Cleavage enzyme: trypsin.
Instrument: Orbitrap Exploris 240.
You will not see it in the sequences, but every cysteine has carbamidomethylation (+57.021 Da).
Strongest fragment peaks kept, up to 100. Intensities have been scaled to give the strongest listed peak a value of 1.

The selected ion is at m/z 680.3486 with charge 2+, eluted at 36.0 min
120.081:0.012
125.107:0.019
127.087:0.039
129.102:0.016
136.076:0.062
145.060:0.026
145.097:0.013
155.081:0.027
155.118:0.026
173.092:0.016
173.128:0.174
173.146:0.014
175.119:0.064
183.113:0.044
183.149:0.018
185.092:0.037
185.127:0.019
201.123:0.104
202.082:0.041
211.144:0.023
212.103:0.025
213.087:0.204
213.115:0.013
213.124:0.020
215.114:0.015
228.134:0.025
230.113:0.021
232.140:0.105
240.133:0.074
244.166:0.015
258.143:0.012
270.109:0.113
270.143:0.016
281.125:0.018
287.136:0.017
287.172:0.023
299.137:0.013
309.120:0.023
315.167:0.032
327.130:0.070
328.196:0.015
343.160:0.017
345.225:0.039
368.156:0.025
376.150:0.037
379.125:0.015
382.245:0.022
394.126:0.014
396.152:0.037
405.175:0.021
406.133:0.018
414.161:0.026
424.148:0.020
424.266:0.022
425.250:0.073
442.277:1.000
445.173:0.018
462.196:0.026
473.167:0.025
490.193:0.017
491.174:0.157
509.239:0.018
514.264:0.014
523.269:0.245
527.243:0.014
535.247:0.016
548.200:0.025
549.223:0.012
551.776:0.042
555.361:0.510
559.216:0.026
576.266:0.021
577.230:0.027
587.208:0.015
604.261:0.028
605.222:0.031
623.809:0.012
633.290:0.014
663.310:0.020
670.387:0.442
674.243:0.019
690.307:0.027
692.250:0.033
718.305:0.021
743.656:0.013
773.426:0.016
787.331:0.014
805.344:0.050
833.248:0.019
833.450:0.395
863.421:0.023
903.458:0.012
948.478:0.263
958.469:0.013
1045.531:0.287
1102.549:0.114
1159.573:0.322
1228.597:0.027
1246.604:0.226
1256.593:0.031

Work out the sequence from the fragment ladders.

Given a precursor m/z of 680.3486 and a charge of 2+, the neutral mass equals 1358.683 Da.

Here is the y series, read from the C-terminus and starting from water plus a proton (19.018):
y1 175.119: +156.101 = R
y2 232.140: +57.021 = G
y3 345.225: +113.085 = L/I
y4 442.277: +97.052 = P
y5 555.361: +113.084 = L/I
y6 670.387: +115.026 = D
y7 833.450: +163.063 = Y
y8 948.478: +115.028 = D
y9 1045.531: +97.053 = P
y10 1102.549: +57.018 = G
y11 1159.573: +57.024 = G
y12 1246.604: +87.031 = S
MH+ minus the last y ion: 113.09 = L/I

b-ion ladder, read starting at the N-terminus, from a single proton (1.007):
b2 201.123: +200.116 = a gap consistent with L/I + S, or T + V
b3 258.143: +57.020 = G
b4 315.167: +57.024 = G
b6 527.243: +212.076 = a gap consistent with D + P
b7 690.307: +163.064 = Y

The peptide comes out as LSGGPDYDIPLGR, calculated mass 1358.683 Da. Note that the steps do not separate L from I.

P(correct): 99%
Ions assigned: y1 (175.119), y2 (232.140), y3 (345.225), y4 (442.277), y5 (555.361), y6 (670.387), y7 (833.450), y8 (948.478), y9 (1045.531), y9(2+) (523.269), y10 (1102.549), y10(2+) (551.776), y11 (1159.573), y12 (1246.604), y12(2+) (623.809), b2 (201.123), b3 (258.143), b4 (315.167), b6 (527.243), b7 (690.307), y2-17 (215.114), y3-17 (328.196), y4-18 (424.266), y4-17 (425.250), y9-18(2+) (514.264), y12-18 (1228.597), b2-18 (183.113), b3-18 (240.133), b6-18 (509.239), b8-18 (787.331), a2 (173.128), a4 (287.172), internal-GP-28 (127.087), internal-SG (145.060), internal-GP (155.081), internal-IP-28 (183.149), internal-PD-28 (185.092), internal-SGG (202.082), internal-IP (211.144), internal-GGP (212.103), internal-PD (213.087), internal-GPD (270.109), internal-SGGP (299.137), internal-GGPD (327.130), internal-PDY (376.150), internal-DYD (394.126), internal-PDYD (491.174), internal-PDYDI (604.261), imm. Y (136.076)